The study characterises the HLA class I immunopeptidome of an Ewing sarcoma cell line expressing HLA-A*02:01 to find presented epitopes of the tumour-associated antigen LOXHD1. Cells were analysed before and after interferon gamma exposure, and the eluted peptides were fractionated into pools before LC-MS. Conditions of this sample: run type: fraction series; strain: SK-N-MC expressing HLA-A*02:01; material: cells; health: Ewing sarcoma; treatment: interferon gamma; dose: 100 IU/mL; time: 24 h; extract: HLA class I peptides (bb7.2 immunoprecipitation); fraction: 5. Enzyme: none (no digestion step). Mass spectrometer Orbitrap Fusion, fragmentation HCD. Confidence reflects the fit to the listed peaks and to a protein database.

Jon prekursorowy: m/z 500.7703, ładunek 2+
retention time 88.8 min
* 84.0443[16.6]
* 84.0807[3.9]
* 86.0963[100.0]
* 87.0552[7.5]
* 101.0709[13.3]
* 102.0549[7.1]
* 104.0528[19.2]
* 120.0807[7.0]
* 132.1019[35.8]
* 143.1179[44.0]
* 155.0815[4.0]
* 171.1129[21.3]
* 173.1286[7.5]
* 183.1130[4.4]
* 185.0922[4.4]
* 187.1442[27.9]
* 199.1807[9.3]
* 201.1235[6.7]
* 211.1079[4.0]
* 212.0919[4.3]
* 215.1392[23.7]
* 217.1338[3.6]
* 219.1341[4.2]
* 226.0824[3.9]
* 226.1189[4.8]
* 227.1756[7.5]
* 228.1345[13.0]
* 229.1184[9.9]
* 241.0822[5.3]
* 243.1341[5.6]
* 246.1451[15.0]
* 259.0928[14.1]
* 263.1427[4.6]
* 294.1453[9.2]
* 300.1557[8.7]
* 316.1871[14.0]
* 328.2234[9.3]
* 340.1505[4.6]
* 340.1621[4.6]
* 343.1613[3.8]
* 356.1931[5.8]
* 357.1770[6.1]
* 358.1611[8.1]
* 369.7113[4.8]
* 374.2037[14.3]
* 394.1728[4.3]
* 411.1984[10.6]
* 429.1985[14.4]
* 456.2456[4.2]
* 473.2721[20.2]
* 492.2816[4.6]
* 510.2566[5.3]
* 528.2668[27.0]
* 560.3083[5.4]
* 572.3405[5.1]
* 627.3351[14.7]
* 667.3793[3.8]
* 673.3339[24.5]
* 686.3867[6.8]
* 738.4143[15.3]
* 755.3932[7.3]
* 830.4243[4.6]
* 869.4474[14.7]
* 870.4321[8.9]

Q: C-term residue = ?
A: It is leucine or isoleucine (L/I).

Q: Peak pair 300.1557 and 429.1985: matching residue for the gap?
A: The gap comes to 129.0428. The residue that fits is glutamate (E), residue mass 129.0426.

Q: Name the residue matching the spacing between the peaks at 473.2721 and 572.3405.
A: The interval measures 99.0684 and matches valine (V), residue mass 99.0684.

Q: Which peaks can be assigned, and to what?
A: y_1+ +L 132.1019 | y_2+ +N 246.1451 | y_3+ +Q 374.2037 | y_4+ +V 473.2721 | y_5+ +V 572.3405 | y_7+ +EE 830.4243 | b_2+ +GL 171.1129 | b_3+ +E 300.1557 | b_4+ +E 429.1985 | b_5+ +V 528.2668 | b_6+ +V 627.3351 | b_7+ +Q 755.3932 | y_2-H2O+ 228.1345 | y_2-NH3+ 229.1184 | y_3-H2O+ 356.1931 | y_3-NH3+ 357.1770 | y_4-NH3+ 456.2456 | b_5-H2O+ 510.2566 | a_2+ 143.1179 | int LE-CO 215.1392 | int EE-H2O 241.0822 | int LE 243.1341 | int EE 259.0928 | int EEV-H2O 340.1505 | int EEV 358.1611 | imm(E-H2O) 84.0443 | imm(L/I) 86.0963 | imm(N) 87.0552 | imm(Q) 101.0709 | imm(E) 102.0549

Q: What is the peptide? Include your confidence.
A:
* GLEEVVQNL [99%]

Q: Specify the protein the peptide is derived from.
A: Transcriptional repressor p66-alpha (GATAD2A, Q86YP4), residues 389 to 397.

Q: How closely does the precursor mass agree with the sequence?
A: Taking 500.7691 as the calculated m/z, the error equals +2.4 ppm.

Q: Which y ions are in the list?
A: y1, y2, y3, y4, y5 and y7.

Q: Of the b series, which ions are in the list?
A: b2, b3, b4, b5, b6 and b7.